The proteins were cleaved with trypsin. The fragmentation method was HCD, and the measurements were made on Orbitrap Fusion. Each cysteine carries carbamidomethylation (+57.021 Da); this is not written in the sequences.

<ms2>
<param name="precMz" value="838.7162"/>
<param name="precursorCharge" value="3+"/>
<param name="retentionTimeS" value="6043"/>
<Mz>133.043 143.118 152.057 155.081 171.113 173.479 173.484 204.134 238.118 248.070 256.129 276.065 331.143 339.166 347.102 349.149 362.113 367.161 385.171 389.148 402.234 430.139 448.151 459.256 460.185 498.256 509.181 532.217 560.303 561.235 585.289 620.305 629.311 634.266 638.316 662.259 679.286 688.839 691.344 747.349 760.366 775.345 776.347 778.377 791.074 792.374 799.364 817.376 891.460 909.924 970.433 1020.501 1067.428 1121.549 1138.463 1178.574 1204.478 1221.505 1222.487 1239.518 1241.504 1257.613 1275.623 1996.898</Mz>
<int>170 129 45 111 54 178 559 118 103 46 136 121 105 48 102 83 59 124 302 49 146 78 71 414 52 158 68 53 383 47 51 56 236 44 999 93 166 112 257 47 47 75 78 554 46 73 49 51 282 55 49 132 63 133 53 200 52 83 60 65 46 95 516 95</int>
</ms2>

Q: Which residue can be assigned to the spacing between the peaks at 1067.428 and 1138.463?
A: The gap comes to 71.035. The residue that fits is alanine (A), residue mass 71.037.

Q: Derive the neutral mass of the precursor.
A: 2513.127 Da, where the mass equals 3 times (m/z − 1.00728).

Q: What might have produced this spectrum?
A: GLCSNFLCDATPGTEISMTGPTGK
Confidence: 99%

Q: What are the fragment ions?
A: 204.134 y2; 402.234 y4; 459.256 y5; 560.303 y6; 691.344 y7; 778.377 y8; 891.460 y9; 1020.501 y10; 1121.549 y11; 1178.574 y12; 1275.623 y13; 638.316 y13^2+; 688.839 y14^2+; 171.113 b2; 331.143 b3; 532.217 b5; 679.286 b6; 792.374 b7; 1067.428 b9; 1138.463 b10; 1239.518 b11; 760.366 y8-H2O; 1257.613 y13-H2O; 629.311 y13-H2O^2+; 662.259 b6-NH3; 775.345 b7-NH3; 1221.505 b11-H2O; 1222.487 b11-NH3; 143.118 a2; 155.081 internal PG; 238.118 internal TPG-H2O; 248.070 internal CS; 256.129 internal TPG; 276.065 internal CD; 347.102 internal CDA; 349.149 internal SNF; 362.113 internal CSN; 385.171 internal DATP; 389.148 internal LCD; 448.151 internal CDAT; 460.185 internal LCDA; 498.256 internal PGTEI; 509.181 internal CSNF; 585.289 internal PGTEIS; 133.043 immonium C(cam)